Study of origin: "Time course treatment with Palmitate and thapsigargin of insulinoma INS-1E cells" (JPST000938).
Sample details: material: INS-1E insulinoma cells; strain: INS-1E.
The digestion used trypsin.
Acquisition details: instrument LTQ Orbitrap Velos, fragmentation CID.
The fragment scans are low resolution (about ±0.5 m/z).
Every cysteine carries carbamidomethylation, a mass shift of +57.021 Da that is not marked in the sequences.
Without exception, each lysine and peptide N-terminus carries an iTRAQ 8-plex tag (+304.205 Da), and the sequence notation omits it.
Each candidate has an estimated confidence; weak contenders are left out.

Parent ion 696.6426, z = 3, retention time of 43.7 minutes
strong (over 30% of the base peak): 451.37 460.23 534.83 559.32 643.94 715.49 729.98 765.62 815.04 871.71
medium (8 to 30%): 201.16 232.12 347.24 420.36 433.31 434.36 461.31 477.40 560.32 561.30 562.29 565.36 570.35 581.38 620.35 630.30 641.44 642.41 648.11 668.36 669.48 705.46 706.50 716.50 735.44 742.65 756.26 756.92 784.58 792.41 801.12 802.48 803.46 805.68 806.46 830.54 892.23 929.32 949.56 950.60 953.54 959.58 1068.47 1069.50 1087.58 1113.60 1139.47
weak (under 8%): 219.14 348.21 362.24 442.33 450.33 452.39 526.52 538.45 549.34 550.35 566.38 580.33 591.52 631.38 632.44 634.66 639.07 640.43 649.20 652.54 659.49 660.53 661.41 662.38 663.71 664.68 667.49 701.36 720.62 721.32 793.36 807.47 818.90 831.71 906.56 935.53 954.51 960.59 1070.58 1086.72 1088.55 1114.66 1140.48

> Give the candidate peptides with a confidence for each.
1. DAEDAM(ox)DAM(ox)DGAVLDGR: 0.99

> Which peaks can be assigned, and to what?
* 232.12 = y2
* 347.24 = y3
* 420.36 = b1
* 442.33 = y4-18
* 460.23 = y4
* 461.31 = y4 isotope
* 534.83 = b7^2
* 559.32 = y5
* 560.32 = y5 isotope
* 570.35 = b8^2
* 620.35 = b3
* 630.30 = y6
* 643.94 = b9^2
* 701.36 = b10^2
* 729.98 = b11^2
* 735.44 = b4
* 765.62 = b12^2
* 802.48 = y8
* 803.46 = y8 isotope
* 806.46 = b5
* 807.47 = b5 isotope
* 815.04 = b13^2
* 871.71 = b14^2
* 935.53 = b6-18
* 949.56 = y9
* 950.60 = y9 isotope
* 953.54 = b6
* 954.51 = b6 isotope
* 1068.47 = b7
* 1069.50 = b7 isotope
* 1139.47 = b8
* 1140.48 = b8 isotope

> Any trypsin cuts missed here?
It has none.

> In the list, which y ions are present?
y2, y3, y4, y5, y6, y8 and y9.